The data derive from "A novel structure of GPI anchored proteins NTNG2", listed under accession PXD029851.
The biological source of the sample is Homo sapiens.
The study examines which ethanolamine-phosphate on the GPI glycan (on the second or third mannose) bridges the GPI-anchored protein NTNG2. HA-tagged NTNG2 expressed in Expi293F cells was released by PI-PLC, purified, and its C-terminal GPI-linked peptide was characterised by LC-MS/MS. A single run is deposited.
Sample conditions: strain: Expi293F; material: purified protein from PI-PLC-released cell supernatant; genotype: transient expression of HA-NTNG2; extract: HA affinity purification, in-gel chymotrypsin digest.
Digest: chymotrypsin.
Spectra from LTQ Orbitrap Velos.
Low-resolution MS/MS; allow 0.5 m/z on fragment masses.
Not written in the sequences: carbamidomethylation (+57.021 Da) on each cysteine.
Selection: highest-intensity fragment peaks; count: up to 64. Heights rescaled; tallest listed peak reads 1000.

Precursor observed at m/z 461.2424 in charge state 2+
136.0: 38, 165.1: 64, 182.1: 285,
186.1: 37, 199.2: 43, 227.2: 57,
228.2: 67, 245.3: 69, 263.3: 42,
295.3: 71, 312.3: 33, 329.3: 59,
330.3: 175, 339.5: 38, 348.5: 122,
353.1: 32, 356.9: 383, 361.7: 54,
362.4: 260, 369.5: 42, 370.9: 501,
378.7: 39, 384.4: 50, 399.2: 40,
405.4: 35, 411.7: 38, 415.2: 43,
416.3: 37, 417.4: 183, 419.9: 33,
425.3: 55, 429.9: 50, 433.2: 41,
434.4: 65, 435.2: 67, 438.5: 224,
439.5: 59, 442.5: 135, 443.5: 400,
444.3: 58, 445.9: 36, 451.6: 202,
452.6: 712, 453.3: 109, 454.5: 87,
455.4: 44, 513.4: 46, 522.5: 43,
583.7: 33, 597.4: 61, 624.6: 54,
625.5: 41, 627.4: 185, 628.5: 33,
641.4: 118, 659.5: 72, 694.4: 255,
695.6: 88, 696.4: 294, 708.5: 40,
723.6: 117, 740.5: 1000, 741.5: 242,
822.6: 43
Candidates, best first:
* VQRENLY - 0.99
Modified residues: none | Bonds covered: 5 of 6 | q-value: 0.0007 | From protein: Netrin-G2 (NTNG2, Q96CW9) | Protein positions: 266-272 | Species: Homo sapiens
Assignments: y1 at 182.1; b2 at 228.2; y2 at 295.3; b6 2+ at 370.9; b3 at 384.4; prec-H2O 2+ at 452.6; b4 at 513.4; b5 at 627.4; b5 isotope at 628.5; y5 at 694.4; y5 isotope at 695.6; b6 at 740.5; b6 isotope at 741.5